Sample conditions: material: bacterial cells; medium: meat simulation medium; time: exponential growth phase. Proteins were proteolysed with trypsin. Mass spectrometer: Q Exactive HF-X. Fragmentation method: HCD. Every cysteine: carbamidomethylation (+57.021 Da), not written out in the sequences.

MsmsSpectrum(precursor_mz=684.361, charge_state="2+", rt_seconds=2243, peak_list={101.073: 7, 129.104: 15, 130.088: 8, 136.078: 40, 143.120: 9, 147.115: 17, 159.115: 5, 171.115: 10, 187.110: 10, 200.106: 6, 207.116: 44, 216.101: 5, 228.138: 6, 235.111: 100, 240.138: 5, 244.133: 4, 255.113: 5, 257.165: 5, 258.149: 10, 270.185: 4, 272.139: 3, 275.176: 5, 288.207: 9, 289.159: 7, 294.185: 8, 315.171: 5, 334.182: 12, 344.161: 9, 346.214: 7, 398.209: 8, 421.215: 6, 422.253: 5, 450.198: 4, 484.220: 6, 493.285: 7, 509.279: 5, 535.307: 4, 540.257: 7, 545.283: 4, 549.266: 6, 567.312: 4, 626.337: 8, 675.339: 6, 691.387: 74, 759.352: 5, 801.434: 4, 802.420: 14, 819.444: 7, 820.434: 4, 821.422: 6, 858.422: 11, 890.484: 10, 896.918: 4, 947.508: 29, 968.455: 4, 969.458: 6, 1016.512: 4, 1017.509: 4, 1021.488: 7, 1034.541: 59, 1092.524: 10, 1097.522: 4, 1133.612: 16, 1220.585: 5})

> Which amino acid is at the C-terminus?
K, lysine.

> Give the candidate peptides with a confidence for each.
YAVSGAQPTAQFK
Confidence: high, 99%
Also possible: none found

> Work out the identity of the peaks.
immonium Q (101.073) | y1-18 (129.104) | y1-17 (130.088) | immonium Y (136.078) | internal-AV-28 (143.120) | y1 (147.115) | internal-VS-28 (159.115) | internal-AV (171.115) | internal-VS (187.110) | internal-AQ (200.106) | a2 (207.116) | internal-SGA (216.101) | b2 (235.111) | internal-AVS-18 (240.138) | internal-VSG (244.133) | internal-AVS (258.149) | y2 (294.185) | internal-AVSG (315.171) | b3 (334.182) | internal-SGAQ (344.161) | internal-AQPT (398.209) | b4 (421.215) | y4 (493.285) | internal-PTAQF (545.283) | y11(2+) (567.312) | y6 (691.387) | y7-18 (801.434) | y7-17 (802.420) | y7 (819.444) | y8 (890.484) | y9 (947.508) | y10-17 (1017.509) | y10 (1034.541) | y11 (1133.612)
Looks chimeric with: DRPDFQVYAQK (2+, m/z 683.85): b2 (272.139) | y2 (275.176) | y3 (346.214) | b4 (484.220) | y4 (509.279) | b6 (759.352) | b7 (858.422) | b8 (1021.488) | b9 (1092.524) | b10 (1220.585)